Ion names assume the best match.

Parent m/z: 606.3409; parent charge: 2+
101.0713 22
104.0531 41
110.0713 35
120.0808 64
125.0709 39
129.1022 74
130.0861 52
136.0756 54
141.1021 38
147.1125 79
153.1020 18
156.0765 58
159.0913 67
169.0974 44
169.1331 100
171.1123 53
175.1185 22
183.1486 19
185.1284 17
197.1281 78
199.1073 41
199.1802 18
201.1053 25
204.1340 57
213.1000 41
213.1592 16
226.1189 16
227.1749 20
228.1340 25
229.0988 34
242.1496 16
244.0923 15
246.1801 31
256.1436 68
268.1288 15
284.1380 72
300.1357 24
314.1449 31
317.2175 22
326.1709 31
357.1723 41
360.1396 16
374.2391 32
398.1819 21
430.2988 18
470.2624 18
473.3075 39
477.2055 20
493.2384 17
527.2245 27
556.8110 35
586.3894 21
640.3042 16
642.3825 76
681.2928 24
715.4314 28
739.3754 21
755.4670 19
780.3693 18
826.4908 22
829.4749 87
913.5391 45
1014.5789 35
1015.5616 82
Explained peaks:
* 169.1331 = a2
* 829.4749 = y7
* 1015.5616 = y8
* 147.1125 = y1
* 197.1281 = b2
* 129.1022 = y1-H2O
* 159.0913 = imm(W)
* 130.0861 = y1-NH3
* 473.3075 = y4
* 556.8110 = y9^2
* 374.2391 = y3
* 246.1801 = y2
* 715.4314 = y6
* 527.2245 = int(PWNE)
* 101.0713 = imm(Q)
* 398.1819 = int(PWN)
* 586.3894 = y5
* 739.3754 = b6
* 470.2624 = int(EIVQ)
* 640.3042 = int(PWNEI)
Rank 1: VPWNEIVQVK
Reliability: 99%
Runners-up: none
Modified residues: none
Molecular formula: C57H90N14O15
Calculated mass: 1210.6710 Da
Precursor mass error: -3.1 ppm
Bond coverage: 9 of 9
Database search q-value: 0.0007
Protein match: HpcH/HpaI aldolase/citrate lyase domain-containing protein (PCOR1329_LOCUS8731, A0ABN9QB30)
Position in protein: 197-206
Precursor neutral mass: 1210.667 Da
Order not fixed by the main ion series: none

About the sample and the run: The sample material stems from Prorocentrum donghaiense. Sample conditions: material: cells (field phytoplankton); setting: coastal sea, dinoflagellate bloom area; extract: tryptic peptides, high-pH reversed-phase fraction. Digestion protease: trypsin. The mass spectrometer used was Q Exactive HF, with HCD as the fragmentation method.